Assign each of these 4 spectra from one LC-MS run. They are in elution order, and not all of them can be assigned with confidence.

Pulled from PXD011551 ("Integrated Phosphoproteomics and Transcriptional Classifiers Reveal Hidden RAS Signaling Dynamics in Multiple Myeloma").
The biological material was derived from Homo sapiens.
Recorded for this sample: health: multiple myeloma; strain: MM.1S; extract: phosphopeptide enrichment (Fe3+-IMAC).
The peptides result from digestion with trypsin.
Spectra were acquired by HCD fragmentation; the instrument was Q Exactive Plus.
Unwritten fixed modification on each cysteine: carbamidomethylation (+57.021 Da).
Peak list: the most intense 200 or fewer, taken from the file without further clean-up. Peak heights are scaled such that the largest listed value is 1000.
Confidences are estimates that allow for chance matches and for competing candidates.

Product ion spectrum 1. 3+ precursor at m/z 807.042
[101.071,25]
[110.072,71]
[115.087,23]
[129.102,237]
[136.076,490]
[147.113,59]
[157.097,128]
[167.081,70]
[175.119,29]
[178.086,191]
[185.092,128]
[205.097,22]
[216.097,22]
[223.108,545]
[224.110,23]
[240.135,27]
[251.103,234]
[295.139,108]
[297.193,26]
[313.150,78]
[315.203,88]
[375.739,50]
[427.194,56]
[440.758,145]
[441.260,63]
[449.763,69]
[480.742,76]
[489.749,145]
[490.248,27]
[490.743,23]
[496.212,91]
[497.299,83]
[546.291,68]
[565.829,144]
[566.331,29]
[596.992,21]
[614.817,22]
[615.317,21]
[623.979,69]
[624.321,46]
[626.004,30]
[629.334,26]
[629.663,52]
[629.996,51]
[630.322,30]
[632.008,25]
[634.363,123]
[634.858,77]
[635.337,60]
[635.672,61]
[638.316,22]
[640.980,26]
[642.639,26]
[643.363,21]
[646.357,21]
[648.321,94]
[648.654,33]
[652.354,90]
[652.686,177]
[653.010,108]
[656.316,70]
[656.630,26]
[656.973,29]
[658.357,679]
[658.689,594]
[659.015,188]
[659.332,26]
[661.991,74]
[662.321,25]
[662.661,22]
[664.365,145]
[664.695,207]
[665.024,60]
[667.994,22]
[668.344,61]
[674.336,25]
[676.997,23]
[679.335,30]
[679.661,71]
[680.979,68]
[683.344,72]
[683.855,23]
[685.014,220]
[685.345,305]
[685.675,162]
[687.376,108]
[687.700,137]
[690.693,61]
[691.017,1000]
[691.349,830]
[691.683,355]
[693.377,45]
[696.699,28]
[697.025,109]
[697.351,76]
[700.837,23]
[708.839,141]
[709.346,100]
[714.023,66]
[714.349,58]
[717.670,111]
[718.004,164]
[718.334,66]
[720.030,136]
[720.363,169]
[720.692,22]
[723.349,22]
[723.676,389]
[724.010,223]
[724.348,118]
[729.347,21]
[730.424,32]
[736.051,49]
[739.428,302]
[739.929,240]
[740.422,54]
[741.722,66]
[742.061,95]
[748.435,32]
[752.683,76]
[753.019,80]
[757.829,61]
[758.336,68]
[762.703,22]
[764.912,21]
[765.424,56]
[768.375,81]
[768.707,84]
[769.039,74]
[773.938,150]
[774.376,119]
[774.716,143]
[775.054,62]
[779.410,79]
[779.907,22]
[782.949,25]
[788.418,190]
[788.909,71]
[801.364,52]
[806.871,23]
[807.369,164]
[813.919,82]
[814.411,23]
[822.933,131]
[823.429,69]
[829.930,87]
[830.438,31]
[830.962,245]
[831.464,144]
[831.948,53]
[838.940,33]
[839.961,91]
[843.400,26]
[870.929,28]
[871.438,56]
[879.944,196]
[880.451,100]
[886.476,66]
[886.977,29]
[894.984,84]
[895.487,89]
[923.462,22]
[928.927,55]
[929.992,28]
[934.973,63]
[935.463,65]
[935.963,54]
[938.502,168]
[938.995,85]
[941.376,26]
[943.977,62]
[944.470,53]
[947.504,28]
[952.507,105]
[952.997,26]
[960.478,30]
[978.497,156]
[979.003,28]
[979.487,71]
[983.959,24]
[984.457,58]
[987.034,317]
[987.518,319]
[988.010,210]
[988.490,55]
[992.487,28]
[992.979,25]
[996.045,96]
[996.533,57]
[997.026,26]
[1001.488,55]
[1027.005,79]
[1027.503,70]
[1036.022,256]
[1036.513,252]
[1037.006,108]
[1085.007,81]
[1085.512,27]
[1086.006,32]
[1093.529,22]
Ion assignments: 147.113 is y1 +K; 315.203 is y3 +PA; 978.497 is y8; 489.749 is y8++; 546.291 is y9++ +I; 614.817 is y10++ +H; 683.344 is y11++ +H; 788.418 is y13++ +PI; 928.927 is y15++ +NS[+79.9663]; 1085.007 is y18++ +PSQ; 723.676 is y18+++; 752.683 is y19+++ +S; 251.103 is b2 +YS; 129.102 is y1-H2O; 297.193 is y3-H2O; 960.478 is y8-H2O; 440.758 is y8-H3PO4++; 480.742 is y8-H2O++; 497.299 is y9-H3PO4++; 565.829 is y10-H3PO4++; 634.363 is y11-H3PO4++; 674.336 is y11-H2O++; 739.428 is y13-H3PO4++; 779.410 is y13-H2O++; 822.933 is y14-H3PO4++; 879.944 is y15-H3PO4++; 943.977 is y16-H3PO4++; 983.959 is y16-H2O++; 984.457 is y16-NH3++; 1036.022 is y18-H3PO4++; 223.108 is a2; 774.376 is parent-H3PO4+++; 801.364 is parent-NH3+++; 295.139 is PSQ-H2O internal; 313.150 is PSQ internal; 427.194 is PSQN internal; 101.071 is imm(Q); 110.072 is imm(H); 136.076 is imm(Y); 224.110 is a2 13C; 441.260 is y8-H3PO4++ 13C; 490.248 is y8++ 13C; 566.331 is y10-H3PO4++ 13C; 615.317 is y10++ 13C; 634.858 is y11-H3PO4++ 13C; 724.010 is y18+++ 13C; 724.348 is y18+++ 13C2; 739.929 is y13-H3PO4++ 13C; 753.019 is y19+++ 13C; 774.716 is parent-H3PO4+++ 13C; 775.054 is parent-H3PO4+++ 13C2; 779.907 is y13-H2O++ 13C; 823.429 is y14-H3PO4++ 13C; 880.451 is y15-H3PO4++ 13C; 944.470 is y16-H3PO4++ 13C; 1085.512 is y18++ 13C; 1086.006 is y18++ 13C2
Candidates:
1. YSPSQNS[+79.9663]PIHHIPSRRS[+79.9663]PAK (confidence 80%)
2. YSPSQNS[+79.9663]PIHHIPS[+79.9663]RRSPAK (confidence 15%)
Protein match: Bcl-2-associated transcription factor 1 (BCLAF1, Q9NYF8)
Species: Homo sapiens

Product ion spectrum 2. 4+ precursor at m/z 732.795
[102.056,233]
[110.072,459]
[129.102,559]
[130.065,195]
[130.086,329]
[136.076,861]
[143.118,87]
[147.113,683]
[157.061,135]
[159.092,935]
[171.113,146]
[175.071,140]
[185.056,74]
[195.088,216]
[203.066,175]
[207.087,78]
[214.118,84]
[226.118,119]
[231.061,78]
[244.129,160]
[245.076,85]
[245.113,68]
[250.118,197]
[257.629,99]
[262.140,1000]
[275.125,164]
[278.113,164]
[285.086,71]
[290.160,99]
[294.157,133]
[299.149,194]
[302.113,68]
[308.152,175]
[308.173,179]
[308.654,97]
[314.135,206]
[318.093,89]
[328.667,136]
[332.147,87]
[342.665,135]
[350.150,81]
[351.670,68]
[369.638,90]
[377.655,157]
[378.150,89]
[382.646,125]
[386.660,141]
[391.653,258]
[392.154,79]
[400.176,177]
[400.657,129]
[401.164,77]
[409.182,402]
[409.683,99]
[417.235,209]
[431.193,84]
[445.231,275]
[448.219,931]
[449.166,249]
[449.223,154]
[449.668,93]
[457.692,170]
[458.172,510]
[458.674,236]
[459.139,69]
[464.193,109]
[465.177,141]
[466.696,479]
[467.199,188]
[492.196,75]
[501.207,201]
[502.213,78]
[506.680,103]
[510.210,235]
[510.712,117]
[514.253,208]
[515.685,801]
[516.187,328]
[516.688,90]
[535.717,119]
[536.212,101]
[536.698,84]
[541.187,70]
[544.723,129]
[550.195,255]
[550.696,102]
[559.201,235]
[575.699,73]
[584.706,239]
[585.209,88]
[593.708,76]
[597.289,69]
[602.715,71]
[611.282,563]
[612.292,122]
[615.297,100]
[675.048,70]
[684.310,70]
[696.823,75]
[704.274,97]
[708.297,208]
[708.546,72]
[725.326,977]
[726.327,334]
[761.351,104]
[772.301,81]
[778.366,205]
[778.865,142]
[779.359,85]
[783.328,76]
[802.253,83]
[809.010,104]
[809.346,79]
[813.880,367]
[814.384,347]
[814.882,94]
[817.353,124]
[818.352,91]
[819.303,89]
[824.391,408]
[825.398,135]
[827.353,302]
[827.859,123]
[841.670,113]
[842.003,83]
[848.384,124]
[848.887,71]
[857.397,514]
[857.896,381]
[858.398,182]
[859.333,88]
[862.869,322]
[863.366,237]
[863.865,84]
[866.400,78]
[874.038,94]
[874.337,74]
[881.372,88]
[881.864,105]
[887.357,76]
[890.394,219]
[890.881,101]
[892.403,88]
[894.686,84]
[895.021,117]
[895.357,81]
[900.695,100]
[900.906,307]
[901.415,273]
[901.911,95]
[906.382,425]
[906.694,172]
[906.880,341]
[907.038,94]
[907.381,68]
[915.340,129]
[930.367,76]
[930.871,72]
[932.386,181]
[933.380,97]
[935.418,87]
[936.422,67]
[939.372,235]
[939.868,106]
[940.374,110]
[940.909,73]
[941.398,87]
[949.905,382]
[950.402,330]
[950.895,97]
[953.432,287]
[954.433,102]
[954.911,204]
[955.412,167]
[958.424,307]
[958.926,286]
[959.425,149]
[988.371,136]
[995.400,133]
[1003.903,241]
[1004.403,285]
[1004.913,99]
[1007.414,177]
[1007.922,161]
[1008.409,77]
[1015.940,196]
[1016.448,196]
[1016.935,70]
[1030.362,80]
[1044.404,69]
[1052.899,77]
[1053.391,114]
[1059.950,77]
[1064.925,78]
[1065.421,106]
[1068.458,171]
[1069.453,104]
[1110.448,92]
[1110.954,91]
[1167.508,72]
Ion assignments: 147.113 is y1 +K; 262.140 is y2 +D; 448.219 is y3 +W; 611.282 is y4 +Y; 725.326 is y5 +N; 824.391 is y6 +V; 953.432 is y7 +E; 1068.458 is y8 +D; 827.353 is y12++; 862.869 is y13++ +A; 906.382 is y14++ +S; 949.905 is y15++ +S; 1007.414 is y16++ +D; 1064.925 is y17++ +D; 874.337 is y21+++; 171.113 is b2 +IG; 308.173 is b3 +H; 445.231 is b4 +H; 400.657 is b7++ +S[+79.9663]TS; 915.340 is b8 +D; 458.172 is b8++; 1030.362 is b9 +D; 515.685 is b9++; 559.201 is b10++ +S; 602.715 is b11++ +S; 988.371 is b17++; 129.102 is y1-H2O; 130.086 is y1-NH3; 244.129 is y2-H2O; 245.113 is y2-NH3; 431.193 is y3-NH3; 935.418 is y7-H2O; 778.366 is y12-H3PO4++; 813.880 is y13-H3PO4++; 857.397 is y14-H3PO4++; 900.906 is y15-H3PO4++; 958.424 is y16-H3PO4++; 1015.940 is y17-H3PO4++; 290.160 is b3-H2O; 514.253 is b5-H3PO4; 257.629 is b5-H3PO4++; 615.297 is b6-H3PO4; 308.152 is b6-H3PO4++; 351.670 is b7-H3PO4++; 391.653 is b7-H2O++; 817.353 is b8-H3PO4; 409.182 is b8-H3PO4++; 449.166 is b8-H2O++; 932.386 is b9-H3PO4; 466.696 is b9-H3PO4++; 506.680 is b9-H2O++; 510.210 is b10-H3PO4++; 550.195 is b10-H2O++; 593.708 is b11-H2O++; 881.864 is b16-H3PO4++; 939.372 is b17-H3PO4++; 1003.903 is b18-H3PO4++; 1110.448 is b20-H3PO4++; 143.118 is a2; 417.235 is a4; 708.297 is parent-H3PO4++++; 157.061 is SS-H2O internal; 175.071 is SS internal; 185.056 is SD-H2O internal; 195.088 is GH internal; 203.066 is SD internal; 214.118 is VN internal; 231.061 is DD internal; 245.076 is DE internal; 250.118 is NY-CO internal; 275.125 is HH internal; 278.113 is NY internal; 302.113 is WD internal; 318.093 is SDD internal; 332.147 is GHH internal; 350.150 is YW internal; 464.193 is NYW internal; 465.177 is YWD internal; 102.056 is imm(E); 110.072 is imm(H); 136.076 is imm(Y); 159.092 is imm(W); 308.654 is b6-H3PO4++ 13C; 392.154 is b7-H2O++ 13C; 409.683 is b8-H3PO4++ 13C; 449.223 is y3 13C; 449.668 is b8-H2O++ 13C; 458.674 is b8++ 13C; 467.199 is b9-H3PO4++ 13C; 510.712 is b10-H3PO4++ 13C; 516.187 is b9++ 13C; 516.688 is b9++ 13C2; 550.696 is b10-H2O++ 13C; 708.546 is parent-H3PO4++++ 13C; 726.327 is y5 13C; 778.865 is y12-H3PO4++ 13C; 814.384 is y13-H3PO4++ 13C; 814.882 is y13-H3PO4++ 13C2; 818.352 is b8-H3PO4 13C; 825.398 is y6 13C; 827.859 is y12++ 13C; 857.896 is y14-H3PO4++ 13C; 858.398 is y14-H3PO4++ 13C2; 863.366 is y13++ 13C; 863.865 is y13++ 13C2; 901.415 is y15-H3PO4++ 13C; 901.911 is y15-H3PO4++ 13C2; 906.880 is y14++ 13C; 907.381 is y14++ 13C2; 936.422 is y7-H2O 13C; 939.868 is b17-H3PO4++ 13C; 940.374 is b17-H3PO4++ 13C2; 950.402 is y15++ 13C; 950.895 is y15++ 13C2; 954.433 is y7 13C; 958.926 is y16-H3PO4++ 13C; 959.425 is y16-H3PO4++ 13C2; 1004.403 is b18-H3PO4++ 13C; 1004.913 is b18-H3PO4++ 13C2; 1007.922 is y16++ 13C; 1016.448 is y17-H3PO4++ 13C; 1065.421 is y17++ 13C; 1069.453 is y8 13C; 1110.954 is b20-H3PO4++ 13C
Candidates:
1. IGHHS[+79.9663]TSDDSSAYRS[+79.9663]VDEVNYWDK (confidence 85%)
2. IGHHST[+79.9663]SDDSSAYRS[+79.9663]VDEVNYWDK (confidence 10%)
Protein match: 2-oxoisovalerate dehydrogenase subunit alpha, mitochondrial (BCKDHA, P12694)
Species: Homo sapiens

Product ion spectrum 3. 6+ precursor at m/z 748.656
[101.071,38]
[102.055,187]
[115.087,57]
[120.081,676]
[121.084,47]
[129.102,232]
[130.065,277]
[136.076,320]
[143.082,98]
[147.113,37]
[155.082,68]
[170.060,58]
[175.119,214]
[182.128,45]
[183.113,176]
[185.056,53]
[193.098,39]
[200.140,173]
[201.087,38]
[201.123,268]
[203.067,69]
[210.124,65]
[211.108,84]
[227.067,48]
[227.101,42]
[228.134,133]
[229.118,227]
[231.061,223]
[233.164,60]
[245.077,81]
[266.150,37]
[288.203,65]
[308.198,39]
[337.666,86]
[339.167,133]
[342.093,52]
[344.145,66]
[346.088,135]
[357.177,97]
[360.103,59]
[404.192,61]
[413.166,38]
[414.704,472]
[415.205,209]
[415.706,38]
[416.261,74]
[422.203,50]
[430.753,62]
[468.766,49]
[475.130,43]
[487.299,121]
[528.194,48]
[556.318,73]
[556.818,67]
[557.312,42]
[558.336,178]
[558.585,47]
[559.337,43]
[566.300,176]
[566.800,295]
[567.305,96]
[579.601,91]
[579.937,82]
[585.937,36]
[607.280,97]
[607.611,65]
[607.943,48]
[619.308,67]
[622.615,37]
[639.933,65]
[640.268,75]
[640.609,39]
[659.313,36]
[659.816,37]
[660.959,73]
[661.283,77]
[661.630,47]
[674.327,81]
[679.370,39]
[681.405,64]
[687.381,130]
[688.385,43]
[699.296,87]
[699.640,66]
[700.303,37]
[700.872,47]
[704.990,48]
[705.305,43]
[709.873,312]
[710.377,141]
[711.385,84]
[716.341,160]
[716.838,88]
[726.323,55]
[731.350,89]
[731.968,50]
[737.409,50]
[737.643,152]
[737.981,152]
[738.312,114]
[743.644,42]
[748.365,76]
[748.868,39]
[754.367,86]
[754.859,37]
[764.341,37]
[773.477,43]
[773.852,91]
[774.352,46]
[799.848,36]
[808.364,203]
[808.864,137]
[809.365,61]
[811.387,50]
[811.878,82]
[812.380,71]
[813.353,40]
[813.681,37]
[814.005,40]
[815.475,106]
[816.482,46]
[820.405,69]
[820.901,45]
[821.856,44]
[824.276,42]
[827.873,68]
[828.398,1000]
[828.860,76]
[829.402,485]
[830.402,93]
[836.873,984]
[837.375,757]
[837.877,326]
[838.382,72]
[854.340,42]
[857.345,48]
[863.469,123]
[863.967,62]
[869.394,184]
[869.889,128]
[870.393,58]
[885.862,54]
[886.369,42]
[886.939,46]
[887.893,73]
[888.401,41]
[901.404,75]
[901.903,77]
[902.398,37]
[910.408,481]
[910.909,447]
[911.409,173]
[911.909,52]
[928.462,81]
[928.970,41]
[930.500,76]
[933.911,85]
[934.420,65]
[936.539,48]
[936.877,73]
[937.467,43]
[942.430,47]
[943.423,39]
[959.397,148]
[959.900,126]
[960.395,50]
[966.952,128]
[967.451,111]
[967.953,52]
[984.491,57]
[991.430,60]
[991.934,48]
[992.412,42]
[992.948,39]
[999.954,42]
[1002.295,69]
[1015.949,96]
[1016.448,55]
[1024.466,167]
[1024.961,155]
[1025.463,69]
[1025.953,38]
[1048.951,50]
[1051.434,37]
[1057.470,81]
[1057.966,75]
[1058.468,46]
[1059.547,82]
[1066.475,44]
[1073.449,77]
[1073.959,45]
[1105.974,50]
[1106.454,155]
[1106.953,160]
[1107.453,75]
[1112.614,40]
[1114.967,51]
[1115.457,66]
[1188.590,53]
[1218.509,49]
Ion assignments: 175.119 is y1 +R; 288.203 is y2 +L; 416.261 is y3 +Q; 487.299 is y4 +A; 558.336 is y5 +A; 687.381 is y6 +E; 815.475 is y7 +K; 930.500 is y8 +D; 1059.547 is y9 +E; 1188.590 is y10 +E; 659.313 is y11++ +E; 716.341 is y12++ +N; 773.852 is y13++ +D; 857.345 is y14++ +S[+79.9663]; 885.862 is y15++ +G; 959.397 is y16++ +F; 639.933 is y16+++; 1015.949 is y17++ +L; 1073.449 is y18++ +D; 228.134 is b2 +QV; 357.177 is b3 +E; 942.430 is b17++; 705.305 is b19+++ +DD; 1114.967 is b20++ +D; 743.644 is b20+++; 808.364 is y14-H3PO4++; 836.873 is y15-H3PO4++; 910.408 is y16-H3PO4++; 966.952 is y17-H3PO4++; 1024.466 is y18-H3PO4++; 210.124 is b2-H2O; 211.108 is b2-NH3; 339.167 is b3-H2O; 430.753 is b8-H2O++; 754.367 is b14-NH3++; 811.387 is b15-H2O++; 811.878 is b15-NH3++; 869.394 is b16-NH3++; 933.911 is b17-NH3++; 991.430 is b18-NH3++; 1106.454 is b20-NH3++; 101.071 is a1; 200.140 is a2; 115.087 is AA-CO internal; 143.082 is AA internal; 201.087 is AE internal; 201.123 is VE-CO internal; 203.067 is DD-CO internal; 227.067 is ED-H2O internal; 227.101 is EP internal; 229.118 is VE internal; 231.061 is DD internal; 245.077 is ED internal; 266.150 is PPA internal; 342.093 is EDD-H2O internal; 344.145 is DDI internal; 346.088 is DDD internal; 360.103 is EDD internal; 413.166 is PAED internal; 475.130 is DDED internal; 528.194 is PAEDD internal; 102.055 is imm(E); 120.081 is imm(F); 121.084 is imm(F) 13C; 559.337 is y5 13C; 640.268 is y16+++ 13C; 640.609 is y16+++ 13C2; 659.816 is y11++ 13C; 688.385 is y6 13C; 716.838 is y12++ 13C; 774.352 is y13++ 13C; 808.864 is y14-H3PO4++ 13C; 809.365 is y14-H3PO4++ 13C2; 812.380 is b15-NH3++ 13C; 816.482 is y7 13C; 837.375 is y15-H3PO4++ 13C; 837.877 is y15-H3PO4++ 13C2; 838.382 is y15-H3PO4++ 13C3; 869.889 is b16-NH3++ 13C; 870.393 is b16-NH3++ 13C2; 886.369 is y15++ 13C; 910.909 is y16-H3PO4++ 13C; 911.409 is y16-H3PO4++ 13C2; 911.909 is y16-H3PO4++ 13C3; 934.420 is b17-NH3++ 13C; 959.900 is y16++ 13C; 960.395 is y16++ 13C2; 967.451 is y17-H3PO4++ 13C; 967.953 is y17-H3PO4++ 13C2; 991.934 is b18-NH3++ 13C; 1016.448 is y17++ 13C; 1024.961 is y18-H3PO4++ 13C; 1025.463 is y18-H3PO4++ 13C2; 1073.959 is y18++ 13C; 1106.953 is b20-NH3++ 13C; 1107.453 is b20-NH3++ 13C2
Candidates:
1. QVEPPAKKPAT[+79.9663]PAEDDEDDDIDLFGS[+79.9663]DNEEEDKEAAQLR (confidence 99%)
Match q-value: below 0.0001
Protein match: Elongation factor 1-delta (EEF1D, P29692)
Species: Homo sapiens

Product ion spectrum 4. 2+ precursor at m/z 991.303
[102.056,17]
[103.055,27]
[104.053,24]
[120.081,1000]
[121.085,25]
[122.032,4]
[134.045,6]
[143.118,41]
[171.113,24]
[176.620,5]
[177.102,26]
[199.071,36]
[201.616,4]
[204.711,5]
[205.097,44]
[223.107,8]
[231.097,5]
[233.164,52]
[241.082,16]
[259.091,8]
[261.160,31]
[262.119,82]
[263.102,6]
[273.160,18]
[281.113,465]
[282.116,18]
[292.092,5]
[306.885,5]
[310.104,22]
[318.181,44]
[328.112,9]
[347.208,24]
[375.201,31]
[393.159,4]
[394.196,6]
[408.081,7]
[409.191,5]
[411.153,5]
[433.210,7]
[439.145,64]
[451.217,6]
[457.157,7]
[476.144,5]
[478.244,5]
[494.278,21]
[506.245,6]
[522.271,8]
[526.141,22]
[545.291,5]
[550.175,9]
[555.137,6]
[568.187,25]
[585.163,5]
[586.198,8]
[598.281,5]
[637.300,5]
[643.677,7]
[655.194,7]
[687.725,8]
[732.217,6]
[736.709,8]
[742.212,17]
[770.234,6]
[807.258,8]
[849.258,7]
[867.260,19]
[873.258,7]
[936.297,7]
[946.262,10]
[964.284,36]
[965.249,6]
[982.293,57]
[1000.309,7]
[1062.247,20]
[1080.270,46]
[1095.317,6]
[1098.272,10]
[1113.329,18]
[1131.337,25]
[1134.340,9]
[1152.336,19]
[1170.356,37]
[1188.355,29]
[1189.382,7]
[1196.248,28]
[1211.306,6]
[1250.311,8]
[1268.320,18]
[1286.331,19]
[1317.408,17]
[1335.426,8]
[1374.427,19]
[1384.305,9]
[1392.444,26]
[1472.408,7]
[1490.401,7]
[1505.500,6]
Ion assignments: 134.045 is y1 +D; 281.113 is y2 +F; 394.196 is y3 +L; 451.217 is y4 +G; 598.281 is y5 +F; 259.091 is b2 +EE; 555.137 is b4 +S[+79.9663]E; 1196.248 is b9; 1384.305 is b11 +MG; 263.102 is y2-H2O; 433.210 is y4-H2O; 637.300 is y6-H2O; 241.082 is b2-H2O; 328.112 is b3-H3PO4; 408.081 is b3-H2O; 457.157 is b4-H3PO4; 586.198 is b5-H3PO4; 1098.272 is b9-H3PO4; 1286.331 is b11-H3PO4; 1490.401 is b13-H3PO4; 102.056 is a1; 231.097 is a2; 982.293 is parent-H2O++; 143.118 is GL-CO internal; 171.113 is GL internal; 177.102 is GF-CO internal; 205.097 is GF internal; 233.164 is LF-CO internal; 261.160 is LF internal; 262.119 is GFG internal; 318.181 is FGL internal; 375.201 is GFGL internal; 393.159 is MGFG internal; 104.053 is imm(M); 120.081 is imm(F); 121.085 is imm(F) 13C; 282.116 is y2 13C
Candidates:
1. EES[+79.9663]EES[+79.9663]DDDMGFGLFD (confidence 60%)